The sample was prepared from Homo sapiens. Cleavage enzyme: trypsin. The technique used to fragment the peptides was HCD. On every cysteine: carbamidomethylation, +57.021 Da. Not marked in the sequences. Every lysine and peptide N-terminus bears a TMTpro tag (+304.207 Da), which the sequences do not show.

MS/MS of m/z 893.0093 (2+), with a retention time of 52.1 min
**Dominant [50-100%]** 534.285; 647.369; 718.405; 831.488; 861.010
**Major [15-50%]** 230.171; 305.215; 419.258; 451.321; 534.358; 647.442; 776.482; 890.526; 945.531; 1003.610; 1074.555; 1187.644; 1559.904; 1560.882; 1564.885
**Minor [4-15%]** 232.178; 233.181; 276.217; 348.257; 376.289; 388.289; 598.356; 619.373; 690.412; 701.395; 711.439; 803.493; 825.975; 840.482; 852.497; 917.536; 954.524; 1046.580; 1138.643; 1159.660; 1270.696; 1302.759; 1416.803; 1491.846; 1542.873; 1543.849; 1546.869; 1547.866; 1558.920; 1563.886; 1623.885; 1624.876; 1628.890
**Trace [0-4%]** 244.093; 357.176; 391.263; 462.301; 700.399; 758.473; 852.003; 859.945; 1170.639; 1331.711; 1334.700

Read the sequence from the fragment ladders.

From precursor m/z 893.0093 and charge 2+, the neutral mass comes to 1784.004 Da.

y-ion ladder, read starting at the C-terminus, from H2O plus a proton (19.018):
y1 451.321: +432.303 = K(+304.21)
y2 598.356: +147.035 = M(+15.99)
y3 711.439: +113.083 = L/I
y4 840.482: +129.043 = E
y5 954.524: +114.042 = N
y7 1138.643: +184.119 = a gap that may be A + L/I (this step gives no order)
What is left from the last y ion to MH+: 646.37 = a gap that may be R + W, after taking off the terminal +304.21 (this step gives no order)

We read the b series from the N-terminus, starting from a proton (1.007):
b1 419.258: +418.251 = N with the terminal +304.21
b2 534.285: +115.027 = D
b3 647.369: +113.084 = L/I
b4 718.405: +71.036 = A
b5 831.488: +113.083 = L/I
b6 945.531: +114.043 = N
b8 1187.644: +242.113 = a gap that may be E + L/I, or N + Q (this step gives no order)
Step from the final b ion to the whole peptide (MH+ - H2O): 579.36 = a gap that may be F + K(+304.21), or K(+304.21) + M(+15.99) (this step gives no order)

The spectrum matches NDIAINELM(+15.99)K, whose calculated mass is 1784.000 Da. Caveat: nothing in these steps tells L from I.

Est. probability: 99%
Identified fragments:
internal NE	244.093
intact tag	305.215
internal INE	357.176
a(1)	391.263
b(1)	419.258
y(1)	451.321
b(2)	534.285
y(2)-CH4SO	534.358
y(2)	598.356
a(3)	619.373
b(3)	647.369
y(3)-CH4SO	647.442
a(4)	690.412
b(4)-H2O	700.399
y(3)	711.439
b(4)	718.405
y(4)-CH4SO	776.482
a(5)	803.493
b(5)	831.488
y(4)	840.482
precursor-CH4SO^2	861.010
y(5)-CH4SO	890.526
a(6)	917.536
b(6)	945.531
y(5)	954.524
y(6)-CH4SO	1003.610
y(7)	1138.643
a(8)	1159.660
b(8)-NH3	1170.639
b(8)	1187.644
b(9)-CH4SO	1270.696
y(9)-CH4SO	1302.759
b(9)	1334.700